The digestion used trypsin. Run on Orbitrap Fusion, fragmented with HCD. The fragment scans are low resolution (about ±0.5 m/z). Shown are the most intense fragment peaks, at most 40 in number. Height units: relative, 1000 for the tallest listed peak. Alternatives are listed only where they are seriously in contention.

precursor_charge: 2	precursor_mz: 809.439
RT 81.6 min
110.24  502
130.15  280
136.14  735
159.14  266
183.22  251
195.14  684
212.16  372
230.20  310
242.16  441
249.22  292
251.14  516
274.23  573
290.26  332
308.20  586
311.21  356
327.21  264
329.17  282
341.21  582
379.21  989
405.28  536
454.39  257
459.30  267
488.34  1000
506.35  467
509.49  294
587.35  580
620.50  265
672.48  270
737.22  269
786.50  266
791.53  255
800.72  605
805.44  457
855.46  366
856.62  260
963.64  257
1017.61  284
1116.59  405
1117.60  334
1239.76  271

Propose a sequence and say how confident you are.
HGLAPEEVLAFIHGK, probability 99%

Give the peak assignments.
- 130.15: y1-NH3
- 195.14: b2
- 290.26: b3-H2O
- 308.20: b3
- 341.21: y3
- 379.21: b4
- 454.39: y4
- 459.30: b5-NH3
- 509.49: b10 2+
- 587.35: b6-H2O
- 620.50: y11 2+
- 672.48: y6
- 800.72: precursor-H2O 2+
- 1017.61: b10
- 1239.76: y11

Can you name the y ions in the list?
y3, y4, y6 and y11.

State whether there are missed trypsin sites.
No.